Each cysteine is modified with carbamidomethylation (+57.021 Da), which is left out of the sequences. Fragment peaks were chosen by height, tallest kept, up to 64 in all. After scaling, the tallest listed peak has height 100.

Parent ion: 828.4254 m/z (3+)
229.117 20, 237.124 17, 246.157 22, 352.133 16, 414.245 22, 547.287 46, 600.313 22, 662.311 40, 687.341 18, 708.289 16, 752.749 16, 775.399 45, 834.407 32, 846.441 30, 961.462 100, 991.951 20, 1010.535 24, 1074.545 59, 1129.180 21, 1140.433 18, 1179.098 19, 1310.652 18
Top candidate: YTAESVVKGFDLVIDALDSVDAR - fairly confident
Mods: none
Theoretical neutral mass: 2482.2591 Da
Precursor mass error: -1.9 ppm
Matched intensity: 62%
Bond coverage: 8 of 22
Observed mass: 2482.254 Da
Order taken from the database: Y1-L12, S19-D21, A22-R23
Peak annotations:
m/z 961.46: y9
m/z 1074.55: y10
m/z 547.29: y5
m/z 775.40: y7
m/z 662.31: y6
m/z 846.44: y8
m/z 246.16: y2
m/z 229.12: internal DL
m/z 1310.65: b12
m/z 237.12: a2

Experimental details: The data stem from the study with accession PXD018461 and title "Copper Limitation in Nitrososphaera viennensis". The analysed material came from Nitrososphaera viennensis EN76. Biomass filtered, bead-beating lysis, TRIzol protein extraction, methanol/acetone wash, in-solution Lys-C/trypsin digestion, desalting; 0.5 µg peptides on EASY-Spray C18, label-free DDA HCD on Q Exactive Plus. Sample details: strain: EN76; material: cells; treatment: copper limitation (TETA chelator); time: 13 days; extract: TRIzol protein extract. The proteins were cleaved with trypsin. Spectrometer: Q Exactive Plus. Where isotope peaks gave a fragment's charge, it was converted to its singly charged m/z.